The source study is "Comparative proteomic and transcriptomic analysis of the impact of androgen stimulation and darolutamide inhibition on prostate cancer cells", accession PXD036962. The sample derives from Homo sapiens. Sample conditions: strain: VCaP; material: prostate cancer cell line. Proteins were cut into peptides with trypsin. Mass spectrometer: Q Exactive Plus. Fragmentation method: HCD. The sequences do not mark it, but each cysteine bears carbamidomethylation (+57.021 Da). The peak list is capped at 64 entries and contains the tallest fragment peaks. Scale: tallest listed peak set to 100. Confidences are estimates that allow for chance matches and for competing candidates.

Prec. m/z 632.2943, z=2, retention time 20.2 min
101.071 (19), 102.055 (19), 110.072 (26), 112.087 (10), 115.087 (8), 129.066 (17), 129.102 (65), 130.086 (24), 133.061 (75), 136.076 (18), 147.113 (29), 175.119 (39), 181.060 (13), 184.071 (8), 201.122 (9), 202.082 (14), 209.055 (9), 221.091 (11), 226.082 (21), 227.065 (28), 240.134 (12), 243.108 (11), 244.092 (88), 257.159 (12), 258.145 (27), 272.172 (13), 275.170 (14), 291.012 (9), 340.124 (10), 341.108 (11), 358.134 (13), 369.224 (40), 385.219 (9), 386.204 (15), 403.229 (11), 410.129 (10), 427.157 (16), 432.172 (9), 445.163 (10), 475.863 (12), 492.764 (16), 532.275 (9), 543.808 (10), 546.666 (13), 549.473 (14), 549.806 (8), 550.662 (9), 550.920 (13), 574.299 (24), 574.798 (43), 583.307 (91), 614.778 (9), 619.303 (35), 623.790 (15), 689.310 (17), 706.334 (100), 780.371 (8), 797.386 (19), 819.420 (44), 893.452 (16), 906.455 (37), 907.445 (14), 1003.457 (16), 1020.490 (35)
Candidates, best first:
  DQNSLSSEQQK	0.99
Mods: none; Formula: C49H82N16O23; Monoisotopic mass: 1262.5739 Da; Mass error: +0.1 ppm; Matched intensity: 55%; Backbone bonds with an ion: 9 of 10; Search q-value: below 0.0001; Protein: Lysophospholipid acyltransferase 5 (LPCAT3, Q6P1A2); Species: Homo sapiens
Marked peaks: 101.071 = imm Q | 102.055 = imm E | 129.102 = y1-H2O | 130.086 = y1-NH3 | 147.113 = y1 | 184.071 = int NS-H2O | 201.122 = int SL | 202.082 = int NS | 226.082 = b2-H2O | 227.065 = b2-NH3 | 243.108 = int QN | 244.092 = b2 | 257.159 = y2-H2O | 258.145 = y2-NH3 | 275.170 = y2 | 340.124 = b3-H2O | 341.108 = b3-NH3 | 358.134 = b3 | 385.219 = y3-H2O | 386.204 = y3-NH3 | 403.229 = y3 | 427.157 = b4-H2O | 432.172 = int SSEQ | 445.163 = b4 | 532.275 = y4 | 619.303 = y5 | 689.310 = y6-NH3 | 706.334 = y6 | 819.420 = y7 | 906.455 = y8 | 1003.457 = y9-NH3 | 1020.490 = y9